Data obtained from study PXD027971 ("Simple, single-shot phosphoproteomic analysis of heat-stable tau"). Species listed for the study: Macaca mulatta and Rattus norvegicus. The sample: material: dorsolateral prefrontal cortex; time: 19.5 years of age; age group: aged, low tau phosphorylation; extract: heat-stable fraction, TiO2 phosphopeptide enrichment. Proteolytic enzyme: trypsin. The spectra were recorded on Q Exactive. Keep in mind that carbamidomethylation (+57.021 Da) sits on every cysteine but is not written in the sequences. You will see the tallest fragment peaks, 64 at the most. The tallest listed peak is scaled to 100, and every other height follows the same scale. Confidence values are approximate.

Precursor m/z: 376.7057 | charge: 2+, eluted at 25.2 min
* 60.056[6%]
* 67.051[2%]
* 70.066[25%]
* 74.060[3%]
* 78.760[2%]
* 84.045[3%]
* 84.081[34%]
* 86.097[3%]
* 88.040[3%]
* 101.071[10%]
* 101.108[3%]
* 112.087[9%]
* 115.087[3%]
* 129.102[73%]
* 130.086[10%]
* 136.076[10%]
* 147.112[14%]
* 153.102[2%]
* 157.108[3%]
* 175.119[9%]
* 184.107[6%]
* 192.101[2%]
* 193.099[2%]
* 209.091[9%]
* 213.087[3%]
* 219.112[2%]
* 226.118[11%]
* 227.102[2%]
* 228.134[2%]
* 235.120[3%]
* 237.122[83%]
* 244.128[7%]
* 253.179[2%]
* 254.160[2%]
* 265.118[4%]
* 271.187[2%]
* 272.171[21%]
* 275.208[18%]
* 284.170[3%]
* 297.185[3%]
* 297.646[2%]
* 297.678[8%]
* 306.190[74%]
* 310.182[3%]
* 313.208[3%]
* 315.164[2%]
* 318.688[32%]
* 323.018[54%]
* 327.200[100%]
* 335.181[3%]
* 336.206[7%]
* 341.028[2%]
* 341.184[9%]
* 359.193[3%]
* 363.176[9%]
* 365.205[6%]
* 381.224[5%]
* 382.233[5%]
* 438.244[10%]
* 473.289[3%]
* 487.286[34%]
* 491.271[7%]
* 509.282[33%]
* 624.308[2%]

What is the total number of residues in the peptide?
It has 7 residues.

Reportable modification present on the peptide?
No, none.

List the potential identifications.
DKAGPHK
Estimated confidence: 99%
Competing matches: nothing close

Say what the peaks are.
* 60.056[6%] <unassigned>
* 67.051[2%] <unassigned>
* 70.066[25%] <Imm-P>
* 74.060[3%] <unassigned>
* 78.760[2%] <unassigned>
* 84.045[3%] <unassigned>
* 84.081[34%] <Imm-K-NH3>
* 86.097[3%] <unassigned>
* 88.040[3%] <a1>
* 101.071[10%] <unassigned>
* 101.108[3%] <Imm-K>
* 112.087[9%] <unassigned>
* 115.087[3%] <unassigned>
* 129.102[73%] <y1-H2O>
* 130.086[10%] <y1-NH3>
* 136.076[10%] <unassigned>
* 147.112[14%] <y1>
* 153.102[2%] <unassigned>
* 157.108[3%] <unassigned>
* 175.119[9%] <unassigned>
* 184.107[6%] <unassigned>
* 192.101[2%] <unassigned>
* 193.099[2%] <unassigned>
* 209.091[9%] <unassigned>
* 213.087[3%] <unassigned>
* 219.112[2%] <unassigned>
* 226.118[11%] <b2-H2O>
* 227.102[2%] <b2-NH3>
* 228.134[2%] <unassigned>
* 235.120[3%] <b5++>
* 237.122[83%] <unassigned>
* 244.128[7%] <b2>
* 253.179[2%] <unassigned>
* 254.160[2%] <unassigned>
* 265.118[4%] <unassigned>
* 271.187[2%] <unassigned>
* 272.171[21%] <unassigned>
* 275.208[18%] <unassigned>
* 284.170[3%] <y2>
* 297.185[3%] <unassigned>
* 297.646[2%] <unassigned>
* 297.678[8%] <unassigned>
* 306.190[74%] <unassigned>
* 310.182[3%] <unassigned>
* 313.208[3%] <unassigned>
* 315.164[2%] <b3>
* 318.688[32%] <unassigned>
* 323.018[54%] <unassigned>
* 327.200[100%] <unassigned>
* 335.181[3%] <unassigned>
* 336.206[7%] <unassigned>
* 341.028[2%] <unassigned>
* 341.184[9%] <unassigned>
* 359.193[3%] <unassigned>
* 363.176[9%] <unassigned>
* 365.205[6%] <unassigned>
* 381.224[5%] <y3>
* 382.233[5%] <unassigned>
* 438.244[10%] <y4>
* 473.289[3%] <unassigned>
* 487.286[34%] <unassigned>
* 491.271[7%] <unassigned>
* 509.282[33%] <y5>
* 624.308[2%] <unassigned>

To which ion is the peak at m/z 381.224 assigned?
The ion at m/z 381.224 is y3, corresponding to the last 3 residues (PHK), charge 1+.

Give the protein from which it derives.
Cytochrome c oxidase subunit 5A, mitochondrial (COX5A, Q53CF8, Macaca mulatta), residues 114 to 120 (shared; other genes: 2).

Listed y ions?
y1, y2, y3, y4 and y5.

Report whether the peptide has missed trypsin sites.
The missed-cleavage count is 1, with no cut after K2.